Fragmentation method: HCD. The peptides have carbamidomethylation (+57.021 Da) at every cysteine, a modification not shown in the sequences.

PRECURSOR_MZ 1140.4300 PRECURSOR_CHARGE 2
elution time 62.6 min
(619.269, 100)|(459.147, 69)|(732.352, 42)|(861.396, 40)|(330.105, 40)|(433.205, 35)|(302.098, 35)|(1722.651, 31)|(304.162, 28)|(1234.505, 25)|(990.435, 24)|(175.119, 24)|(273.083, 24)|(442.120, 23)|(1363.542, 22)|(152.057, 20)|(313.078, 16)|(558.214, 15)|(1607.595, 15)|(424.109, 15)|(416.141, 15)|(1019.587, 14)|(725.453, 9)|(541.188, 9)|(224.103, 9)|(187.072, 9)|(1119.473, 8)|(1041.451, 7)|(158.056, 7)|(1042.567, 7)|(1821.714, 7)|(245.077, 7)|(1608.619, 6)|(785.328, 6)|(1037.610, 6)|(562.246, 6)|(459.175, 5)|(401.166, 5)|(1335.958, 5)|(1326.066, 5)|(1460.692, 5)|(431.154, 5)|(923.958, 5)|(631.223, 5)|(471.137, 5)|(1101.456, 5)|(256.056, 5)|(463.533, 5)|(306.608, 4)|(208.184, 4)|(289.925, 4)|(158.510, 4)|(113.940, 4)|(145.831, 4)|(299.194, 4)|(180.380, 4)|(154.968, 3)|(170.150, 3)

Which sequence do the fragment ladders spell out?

From precursor m/z 1140.4300 and charge 2+, the neutral mass comes to 2278.845 Da.

Stepping through the y ions from the C-terminus, beginning from water plus a proton (19.018):
y1 175.119: +156.101 = R
y2 304.162: +129.043 = E
y3 433.205: +129.043 = E
y4 562.246: +129.041 = E
y5 619.269: +57.023 = G
y6 732.352: +113.083 = L/I
y7 861.396: +129.044 = E
y8 990.435: +129.039 = E
y9 1119.473: +129.038 = E
y10 1234.505: +115.032 = D
y11 1363.542: +129.037 = E
y? 1722.651: +359.109 = residues left unassigned
y? 1821.714: +99.063 = V
Last y -> MH+ (whole peptide): 458.14 = residues left unassigned

b series, N-terminal residue first, counted from a proton (1.007):
b1 158.056: +157.049 = N with the terminal +43.01
b2 273.083: +115.027 = D
b3 330.105: +57.022 = G
b4 459.147: +129.042 = E
b5 558.214: +99.067 = V

Sequence with mass gaps: (carb)-NDGEV<359.109>EDEEELGEEER. Mass does not tell L from I, so L stands for either.

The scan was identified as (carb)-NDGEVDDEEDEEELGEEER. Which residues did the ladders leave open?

Gap 359.109 -> DDE (359.096)
Total: 2278.847 Da calculated, 2278.845 Da from the precursor.

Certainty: near certain, 99%
Fragment ions: 158.056 -> b1, 175.119 -> y1, 187.072 -> internal GE, 245.077 -> internal DE, 256.056 -> b2-NH3, 273.083 -> b2, 302.098 -> internal DGE, 304.162 -> y2, 313.078 -> b3-NH3, 330.105 -> b3, 401.166 -> internal DGEV, 431.154 -> a4, 433.205 -> y3, 442.120 -> b4-NH3, 459.147 -> b4, 459.175 -> internal EVDD, 541.188 -> b5-NH3, 558.214 -> b5, 562.246 -> y4, 619.269 -> y5, 732.352 -> y6, 861.396 -> y7, 990.435 -> y8, 1119.473 -> y9, 1234.505 -> y10, 1363.542 -> y11, 1722.651 -> y14, 1821.714 -> y15